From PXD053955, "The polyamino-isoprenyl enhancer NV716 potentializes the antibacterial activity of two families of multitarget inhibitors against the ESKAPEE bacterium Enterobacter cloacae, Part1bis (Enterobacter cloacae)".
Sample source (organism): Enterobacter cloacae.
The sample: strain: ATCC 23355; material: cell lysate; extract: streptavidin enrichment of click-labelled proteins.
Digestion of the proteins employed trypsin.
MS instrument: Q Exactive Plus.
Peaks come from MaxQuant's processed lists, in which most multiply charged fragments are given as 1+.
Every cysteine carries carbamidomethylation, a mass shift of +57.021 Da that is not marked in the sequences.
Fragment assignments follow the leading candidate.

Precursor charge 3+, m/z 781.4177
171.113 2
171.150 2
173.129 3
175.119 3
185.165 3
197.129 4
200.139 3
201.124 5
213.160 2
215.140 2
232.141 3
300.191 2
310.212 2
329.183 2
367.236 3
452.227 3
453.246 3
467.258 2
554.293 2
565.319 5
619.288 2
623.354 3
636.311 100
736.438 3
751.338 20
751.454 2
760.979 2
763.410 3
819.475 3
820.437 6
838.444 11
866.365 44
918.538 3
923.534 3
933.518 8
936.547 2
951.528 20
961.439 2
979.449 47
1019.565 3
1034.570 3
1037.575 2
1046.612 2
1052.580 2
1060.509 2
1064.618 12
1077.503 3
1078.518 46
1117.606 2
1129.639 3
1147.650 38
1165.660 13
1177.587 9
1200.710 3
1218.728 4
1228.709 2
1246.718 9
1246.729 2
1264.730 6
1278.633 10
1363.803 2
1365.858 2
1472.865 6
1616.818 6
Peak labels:
internal-GI	171.113
internal-TV-CO	173.129
y1	175.119
internal-VL-CO	185.165
internal-LT-H2O	197.129
internal-AK	200.139
internal-TV	201.124
internal-VL	213.160
internal-LT	215.140
y2	232.141
internal-TVV	300.191
b3	329.183
y4	452.227
internal-PQGGI	453.246
b10-H2O 2+	467.258
b5	554.293
y6-NH3	619.288
y6	636.311
y7	751.338
b8-H2O	763.410
b9-H2O	820.437
b9	838.444
y8	866.365
a10	923.534
b10-H2O	933.518
b10	951.528
y9-H2O	961.439
y9	979.449
y10-H2O	1060.509
b11	1064.618
y10	1078.518
b12-H2O	1147.650
b12	1165.660
y11	1177.587
b13-H2O	1246.718
b13	1264.730
y12	1278.633
b14	1363.803
Peptide: EAKPQGGIGLLTVVLDDPSGYGR
Est. probability: 0.99
Close rivals: n/a
Modifications: none
Elemental formula: C103H168N28O34
Calculated mass: 2341.2278 Da
Error: +1.5 ppm
Bond coverage: 14 of 22
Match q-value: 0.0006
Species: Enterobacter cloacae
Residues the ladder does not order: E1-K3, P4-Q5, G6-G9, P18-S19, G20-Y21